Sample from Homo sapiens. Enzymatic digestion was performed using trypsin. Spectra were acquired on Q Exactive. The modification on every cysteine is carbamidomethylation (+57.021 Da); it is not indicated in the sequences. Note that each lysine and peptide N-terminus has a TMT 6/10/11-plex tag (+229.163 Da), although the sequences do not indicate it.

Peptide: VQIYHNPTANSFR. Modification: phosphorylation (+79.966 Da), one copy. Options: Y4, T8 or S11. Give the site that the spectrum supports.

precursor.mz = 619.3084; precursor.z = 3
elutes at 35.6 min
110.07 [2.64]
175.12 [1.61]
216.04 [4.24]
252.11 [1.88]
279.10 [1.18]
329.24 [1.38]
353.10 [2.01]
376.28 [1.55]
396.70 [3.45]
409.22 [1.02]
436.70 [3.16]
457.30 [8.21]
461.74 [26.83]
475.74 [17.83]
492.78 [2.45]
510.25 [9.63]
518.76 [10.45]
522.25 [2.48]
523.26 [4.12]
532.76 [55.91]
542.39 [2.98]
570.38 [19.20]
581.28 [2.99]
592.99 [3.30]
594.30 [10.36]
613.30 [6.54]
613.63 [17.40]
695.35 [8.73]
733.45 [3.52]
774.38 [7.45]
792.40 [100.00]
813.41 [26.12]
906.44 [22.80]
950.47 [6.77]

Site = Y4; peptide = VQIY[Phospho]HNPTANSFR. The ion evidence from b6++ at 532.76, b4 at 813.41 and y8 at 906.44 matches a modified Y4 and not a modification on T8. Take b6++ at 532.76, b4 at 813.41 and y8 at 906.44: this evidence fits Y4 and not S11.

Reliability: confident
Peak labels:
m/z 110.07: imm(H)
m/z 175.12: y1
m/z 216.04: imm(Y(ph))
m/z 252.11: int. HN
m/z 329.24: b1
m/z 396.70: y7++
m/z 409.22: y3
m/z 457.30: b2
m/z 475.74: b5++
m/z 522.25: y9++
m/z 523.26: y4
m/z 532.76: b6++
m/z 542.39: a3
m/z 570.38: b3
m/z 581.28: b7++
m/z 594.30: y5
m/z 613.30: prec-H2O+++
m/z 613.63: prec-NH3+++
m/z 695.35: y6
m/z 774.38: y7-H2O
m/z 792.40: y7
m/z 813.41: b4
m/z 906.44: y8
m/z 950.47: b5